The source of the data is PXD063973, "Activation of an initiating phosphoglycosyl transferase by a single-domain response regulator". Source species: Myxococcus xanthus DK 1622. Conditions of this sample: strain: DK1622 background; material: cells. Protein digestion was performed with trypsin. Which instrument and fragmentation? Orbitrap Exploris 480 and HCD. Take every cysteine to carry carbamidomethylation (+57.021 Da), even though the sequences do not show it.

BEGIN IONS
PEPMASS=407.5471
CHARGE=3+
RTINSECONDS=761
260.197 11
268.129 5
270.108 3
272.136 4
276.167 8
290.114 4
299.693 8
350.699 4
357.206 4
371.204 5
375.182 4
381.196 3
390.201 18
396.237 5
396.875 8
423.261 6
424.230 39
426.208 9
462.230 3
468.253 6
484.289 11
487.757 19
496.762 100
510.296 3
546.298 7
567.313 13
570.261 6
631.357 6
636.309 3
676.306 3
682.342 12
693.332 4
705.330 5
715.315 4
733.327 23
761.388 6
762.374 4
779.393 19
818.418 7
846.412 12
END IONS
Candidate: EVGRPDGSYIK, confident
Formula: C53H85N15O18
Calculated mass: 1219.6197 Da
Matched intensity: 69%
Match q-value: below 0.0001
Protein match: Large ribosomal subunit protein uL14 (rplN, Q1D765)
Location: 68-78
Protein's organism: Myxococcus xanthus
Measured neutral mass: 1219.619 Da
Fragment ions: y2 260.20; b3-H2O 268.13; int. PDG 270.11; y7-H2O^2 381.20; y7^2 390.20; y3 423.26; b4-H2O 424.23; int. GRPD 426.21; y8^2 468.25; y9-H2O^2 487.76; y9^2 496.76; y4 510.30; y10^2 546.30; y5 567.31; b6-H2O 636.31; y6 682.34; b7-H2O 693.33; y7-H2O 761.39; y7-NH3 762.37; y7 779.39